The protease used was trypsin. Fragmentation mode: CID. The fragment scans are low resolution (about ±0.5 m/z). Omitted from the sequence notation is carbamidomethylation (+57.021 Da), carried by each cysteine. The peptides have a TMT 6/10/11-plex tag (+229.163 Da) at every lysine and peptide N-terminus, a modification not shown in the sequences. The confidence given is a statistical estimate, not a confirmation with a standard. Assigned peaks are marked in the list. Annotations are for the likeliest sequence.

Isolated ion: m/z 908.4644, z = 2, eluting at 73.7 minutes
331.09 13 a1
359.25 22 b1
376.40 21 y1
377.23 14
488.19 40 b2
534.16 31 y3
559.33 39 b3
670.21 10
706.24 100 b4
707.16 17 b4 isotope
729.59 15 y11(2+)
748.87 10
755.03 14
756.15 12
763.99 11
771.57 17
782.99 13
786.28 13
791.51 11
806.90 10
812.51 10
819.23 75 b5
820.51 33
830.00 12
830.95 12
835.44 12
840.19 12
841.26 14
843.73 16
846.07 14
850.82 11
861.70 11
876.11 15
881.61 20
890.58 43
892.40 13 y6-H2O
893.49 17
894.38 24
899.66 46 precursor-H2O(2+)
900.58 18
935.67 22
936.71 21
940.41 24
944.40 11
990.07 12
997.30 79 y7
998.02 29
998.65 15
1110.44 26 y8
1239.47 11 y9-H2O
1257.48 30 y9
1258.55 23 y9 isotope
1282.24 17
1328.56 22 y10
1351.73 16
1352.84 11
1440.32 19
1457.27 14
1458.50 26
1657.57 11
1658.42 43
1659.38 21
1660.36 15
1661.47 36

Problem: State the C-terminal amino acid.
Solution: K, lysine.

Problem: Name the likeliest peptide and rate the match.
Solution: EEAFISSCESAK (99%)

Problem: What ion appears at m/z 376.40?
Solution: You are looking at y1 at m/z 376.40, which corresponds to the last residue (K), charge 1+.